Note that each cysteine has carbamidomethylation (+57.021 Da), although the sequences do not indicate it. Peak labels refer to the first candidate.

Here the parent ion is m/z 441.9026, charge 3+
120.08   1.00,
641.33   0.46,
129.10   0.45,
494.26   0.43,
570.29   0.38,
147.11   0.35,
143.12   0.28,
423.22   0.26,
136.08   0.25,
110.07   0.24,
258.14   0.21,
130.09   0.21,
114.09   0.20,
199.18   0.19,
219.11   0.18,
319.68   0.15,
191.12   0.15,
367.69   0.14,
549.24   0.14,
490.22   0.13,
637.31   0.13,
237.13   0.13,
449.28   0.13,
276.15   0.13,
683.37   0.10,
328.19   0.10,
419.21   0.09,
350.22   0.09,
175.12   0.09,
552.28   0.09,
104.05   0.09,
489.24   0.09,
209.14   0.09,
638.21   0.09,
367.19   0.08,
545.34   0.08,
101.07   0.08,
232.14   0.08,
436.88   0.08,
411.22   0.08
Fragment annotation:
y1	147.11
y2	276.15
y3	423.22
y4	494.26
y5	641.33
b5	570.29
b6	683.37
y1-H2O	129.10
y1-NH3	130.09
y2-H2O	258.14
b5-H2O	552.28
int. FA-CO	191.12
int. FA	219.11
imm(Q)	101.07
imm(F)	120.08
Putative IDs:
- TPKDQIFAFEK | almost certain, 99%
Modifications: none | Chemical formula: C62H94N14O18 | Calculated monoisotopic mass: 1322.6871 Da | Precursor error: -0.8 ppm | Matched intensity: 58% | Cleavages seen: 6 of 10 | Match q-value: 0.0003 | Protein match: Probable dual-specificity RNA methyltransferase RlmN (rlmN, A0ABN3ZBD7) | Protein positions: 317-327 | Organism: Bacillus atrophaeus

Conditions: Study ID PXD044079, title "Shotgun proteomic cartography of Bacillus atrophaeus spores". Organism(s): Bacillus atrophaeus ATCC 9372. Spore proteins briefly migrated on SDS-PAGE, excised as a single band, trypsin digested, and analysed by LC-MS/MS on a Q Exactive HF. Conditions of this sample: strain: ATCC 9372; material: spores; extract: SDS-PAGE single band, trypsin digest. The digestion used trypsin. Acquisition instrument: Q Exactive HF.